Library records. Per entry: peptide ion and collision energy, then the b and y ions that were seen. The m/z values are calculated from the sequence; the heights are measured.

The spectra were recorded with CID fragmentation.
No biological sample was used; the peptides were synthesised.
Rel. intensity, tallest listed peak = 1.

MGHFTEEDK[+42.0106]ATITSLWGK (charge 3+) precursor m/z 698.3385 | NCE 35
204.134 0.05 <y2>
326.128 0.03 <b3>
346.192 0.01 <y6++>
390.214 0.23 <y3>
402.734 0.02 <y7++>
453.258 0.06 <y8++>
473.197 0.04 <b4>
474.182 0.05 <b8++>
488.777 0.01 <y9++>
503.298 0.19 <y4>
559.235 0.57 <b9++>
573.830 0.07 <y10++>
574.244 0.06 <b5>
590.330 0.46 <y5>
594.753 0.41 <b10++>
631.343 0.08 <y11++>
645.277 0.62 <b11++>
691.377 1.00 <y6>
703.287 0.02 <b6>
752.343 0.44 <b13++>
760.386 0.03 <y13++>
795.859 0.12 <b14++>
804.461 0.42 <y7>
810.909 0.03 <y14++>
832.329 0.13 <b7>
852.401 0.15 <b15++>
884.444 0.02 <y15++>
905.509 0.55 <y8>
945.441 0.52 <b16++>
947.356 0.24 <b8>
952.973 0.04 <y16++>
973.951 0.10 <b17++>
976.546 0.29 <y9>
981.484 0.02 <y17++>
1117.462 0.07 <b9>
1188.499 0.08 <b10>
1289.547 0.02 <b11>

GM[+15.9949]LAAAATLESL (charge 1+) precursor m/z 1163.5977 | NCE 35
460.222 0.02 <b5>
531.260 0.07 <b6>
562.308 0.02 <y5>
602.297 0.21 <b7>
633.345 0.04 <y6>
703.344 0.17 <b8>
704.383 0.09 <y7>
775.420 0.09 <y8>
816.428 0.51 <b9>
846.457 0.04 <y9>
945.471 0.78 <b10>
959.541 0.05 <y10>
1032.503 1.00 <b11>

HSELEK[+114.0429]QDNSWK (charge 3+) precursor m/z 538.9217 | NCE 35
225.098 0.10 <b2>
298.637 0.03 <b5++>
333.192 0.15 <y2>
354.141 0.19 <b3>
389.180 0.08 <y6++>
420.224 0.48 <y3>
467.225 0.31 <b4>
483.736 0.21 <b7++>
510.249 1.00 <y7++>
534.267 0.04 <y4>
574.770 0.09 <y8++>
596.267 0.70 <b5>
598.271 0.09 <b9++>
631.312 0.15 <y9++>
641.787 0.05 <b10++>
649.294 0.72 <y5>
695.833 0.07 <y10++>
734.826 0.09 <b11++>
739.350 0.21 <y11++>
777.353 0.49 <y6>
838.405 0.07 <b6>
1019.490 0.04 <y7>